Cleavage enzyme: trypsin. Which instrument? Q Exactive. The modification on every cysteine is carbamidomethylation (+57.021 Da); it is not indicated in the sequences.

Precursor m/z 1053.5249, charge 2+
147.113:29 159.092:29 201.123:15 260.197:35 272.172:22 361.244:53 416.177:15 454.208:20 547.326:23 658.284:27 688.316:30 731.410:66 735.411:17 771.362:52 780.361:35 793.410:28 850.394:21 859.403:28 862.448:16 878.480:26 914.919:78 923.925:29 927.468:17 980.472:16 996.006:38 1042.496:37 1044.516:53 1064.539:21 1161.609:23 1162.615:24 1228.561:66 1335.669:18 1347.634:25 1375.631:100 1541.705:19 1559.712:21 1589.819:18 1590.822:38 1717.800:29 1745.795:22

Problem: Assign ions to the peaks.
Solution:
y1 +K 147.113
y2 +L 260.197
y3 +T 361.244
y4 +W 547.326
y6 +PS 731.410
y7 +F 878.480
y9 +GE 1064.539
y11 +RD 1335.669
y13^2 +HI 793.410
y16^2 +LYE 996.006
b5 658.284
b6 +I 771.362
b7 +R 927.468
b8 +D 1042.496
b10 +GE 1228.561
b11 +F 1375.631
b11^2 688.316
b13 +PS 1559.712
b13^2 780.361
b14 +W 1745.795
b15^2 +T 923.925
b16^2 +L 980.472
b13-H2O 1541.705
b15-H2O^2 914.919
a2 201.123
a11 1347.634
a14 1717.800
prec-H2O^2 1044.516
imm(W) 159.092

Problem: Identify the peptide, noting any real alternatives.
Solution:
  DLYEHIRDGEFPSWTLK - highly likely

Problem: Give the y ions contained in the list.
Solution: y1, y2, y3, y4, y6, y7, y9, y11, y13 and y16.

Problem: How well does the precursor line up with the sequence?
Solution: Error +6.4 ppm vs. calculated m/z 1053.5182.

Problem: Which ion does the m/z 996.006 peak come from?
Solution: It is y16^2 at m/z 996.006: the last 16 residues (LYEHIRDGEFPSWTLK), charge 2+.

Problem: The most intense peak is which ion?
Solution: The peak at m/z 1375.631 comes from b11, that is, the first 11 residues (DLYEHIRDGEF), charge 1+.